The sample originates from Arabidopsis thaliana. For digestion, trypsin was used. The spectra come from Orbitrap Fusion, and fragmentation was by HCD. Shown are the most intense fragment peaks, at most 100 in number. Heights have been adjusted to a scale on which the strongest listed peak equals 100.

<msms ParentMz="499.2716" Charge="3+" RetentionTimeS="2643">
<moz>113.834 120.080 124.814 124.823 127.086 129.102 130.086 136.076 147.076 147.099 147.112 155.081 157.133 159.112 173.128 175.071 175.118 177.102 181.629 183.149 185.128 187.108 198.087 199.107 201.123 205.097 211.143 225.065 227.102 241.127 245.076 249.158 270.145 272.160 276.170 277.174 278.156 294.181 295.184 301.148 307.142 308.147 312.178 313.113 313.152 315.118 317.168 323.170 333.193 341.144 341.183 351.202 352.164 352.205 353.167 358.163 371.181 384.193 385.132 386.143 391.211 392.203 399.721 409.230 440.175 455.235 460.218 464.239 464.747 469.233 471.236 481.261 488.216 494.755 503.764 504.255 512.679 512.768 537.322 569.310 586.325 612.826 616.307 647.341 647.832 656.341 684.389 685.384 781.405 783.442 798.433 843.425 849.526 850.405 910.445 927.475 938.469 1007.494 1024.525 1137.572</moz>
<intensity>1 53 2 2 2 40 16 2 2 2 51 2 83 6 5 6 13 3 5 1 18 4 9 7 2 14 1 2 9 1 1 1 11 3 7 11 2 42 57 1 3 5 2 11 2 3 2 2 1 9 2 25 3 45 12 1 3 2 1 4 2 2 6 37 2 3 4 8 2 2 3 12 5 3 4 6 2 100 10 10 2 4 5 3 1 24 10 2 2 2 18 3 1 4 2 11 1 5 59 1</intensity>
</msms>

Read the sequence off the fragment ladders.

For precursor m/z 499.2716 and charge 3+: neutral mass 1494.793 Da.

The y series goes from the C-terminus, and its starting value is water plus a proton (19.018):
y1 175.118: +156.100 = R
y2 312.178: +137.060 = H
y3 409.230: +97.052 = P
y4 537.322: +128.092 = K
y5 684.389: +147.067 = F
y6 798.433: +114.044 = N
y7 927.475: +129.042 = E
y8 1024.525: +97.050 = P
MH+ - last y ion: 471.28 = a stretch of undetermined residues

The b series is read from the N-terminus and starts from a proton (1.007):
b2 185.128: +184.121 = a mass that would fit A + L/I
b3 272.160: +87.032 = S

b 272.160 plus y 1024.525 differs from the neutral mass plus two protons by 200.12 = a mass that would fit L/I + S, or T + V

These singly charged ions give only part of the sequence: [184.121]S[200.12]PENFKPHR.

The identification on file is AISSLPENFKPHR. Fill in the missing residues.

AI weighs 184.121, for the gap of 184.121.
SL weighs 200.116, for the gap of 200.12.
The peptide's calculated mass is 1494.794 Da.

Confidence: almost certain
Fragment assignments: {"immonium F": 120.080, "SS-CO internal": 147.076, "a(2)": 157.133, "IS-CO internal": 173.128, "SS internal": 175.071, "y(1)": 175.118, "LP-CO internal": 183.149, "b(2)": 185.128, "PE-CO internal": 199.107, "IS internal": 201.123, "LP internal": 211.143, "PE internal": 227.102, "b(3)": 272.160, "FK internal": 276.170, "y(2)": 312.178, "PEN internal": 341.144, "b(4)-H2O": 341.183, "y(6)-NH3++": 391.211, "y(3)-NH3": 392.203, "y(6)++": 399.721, "y(3)": 409.230, "y(7)-H2O++": 455.235, "y(7)++": 464.239, "PENF internal": 488.216, "y(8)-H2O++": 503.764, "y(8)-NH3++": 504.255, "y(8)++": 512.768, "y(4)": 537.322, "y(9)++": 569.310, "y(10)++": 612.826, "PENFK internal": 616.307, "y(11)-H2O++": 647.341, "y(11)-NH3++": 647.832, "y(11)++": 656.341, "y(5)": 684.389, "y(6)-NH3": 781.405, "y(6)": 798.433, "y(7)-NH3": 910.445, "y(7)": 927.475, "y(8)-NH3": 1007.494, "y(8)": 1024.525}